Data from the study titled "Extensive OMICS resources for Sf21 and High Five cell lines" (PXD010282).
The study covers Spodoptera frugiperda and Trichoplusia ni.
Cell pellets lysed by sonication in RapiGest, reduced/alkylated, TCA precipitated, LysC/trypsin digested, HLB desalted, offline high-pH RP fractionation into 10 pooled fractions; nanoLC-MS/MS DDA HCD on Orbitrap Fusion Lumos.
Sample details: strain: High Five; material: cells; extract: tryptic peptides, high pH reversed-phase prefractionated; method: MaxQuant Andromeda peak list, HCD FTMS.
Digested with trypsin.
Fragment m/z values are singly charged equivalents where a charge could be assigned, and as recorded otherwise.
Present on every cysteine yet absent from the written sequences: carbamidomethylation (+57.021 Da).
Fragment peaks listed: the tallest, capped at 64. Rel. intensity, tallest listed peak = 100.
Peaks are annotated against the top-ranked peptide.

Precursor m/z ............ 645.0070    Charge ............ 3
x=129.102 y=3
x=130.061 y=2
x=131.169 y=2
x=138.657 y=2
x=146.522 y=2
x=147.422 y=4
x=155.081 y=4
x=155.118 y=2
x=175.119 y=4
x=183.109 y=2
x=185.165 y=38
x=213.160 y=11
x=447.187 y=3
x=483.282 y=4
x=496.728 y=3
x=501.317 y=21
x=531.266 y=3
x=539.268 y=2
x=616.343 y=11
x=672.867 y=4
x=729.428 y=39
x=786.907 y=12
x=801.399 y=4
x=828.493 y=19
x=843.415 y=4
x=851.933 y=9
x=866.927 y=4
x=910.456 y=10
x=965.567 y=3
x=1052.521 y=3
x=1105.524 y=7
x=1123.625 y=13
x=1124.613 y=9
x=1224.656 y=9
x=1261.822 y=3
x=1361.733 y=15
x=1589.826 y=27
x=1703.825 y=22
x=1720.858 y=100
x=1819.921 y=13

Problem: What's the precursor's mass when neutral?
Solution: Mass (neutral) 1931.999 Da, computed as (m/z − 1.00728) × 3.

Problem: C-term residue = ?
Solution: Arginine, R.

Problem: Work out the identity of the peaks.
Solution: 1720.858 = y15; 729.428 = y6; 185.165 = a2; 1589.826 = y14; 1703.825 = y15-NH3; 501.317 = y4; 828.493 = y7; 1361.733 = y12; 1123.625 = y10; 1819.921 = y16; 786.907 = y14-NH3^2; 213.160 = b2; 616.343 = y5; 851.933 = y15-H2O^2; 1105.524 = b10; 175.119 = y1; 483.282 = y8^2

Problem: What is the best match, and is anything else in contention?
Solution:
1) LVMNNHTGTHVLN[+0.9840]NVLR: secure, 98%

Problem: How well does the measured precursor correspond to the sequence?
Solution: Error -0.4 ppm vs. calculated m/z 645.0073.

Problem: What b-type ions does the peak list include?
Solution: b2 and b10.

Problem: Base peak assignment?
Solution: Ion: y15. m/z: 1720.858. Corresponds to the last 15 residues (MNNHTGTHVLNNVLR), charge 1+.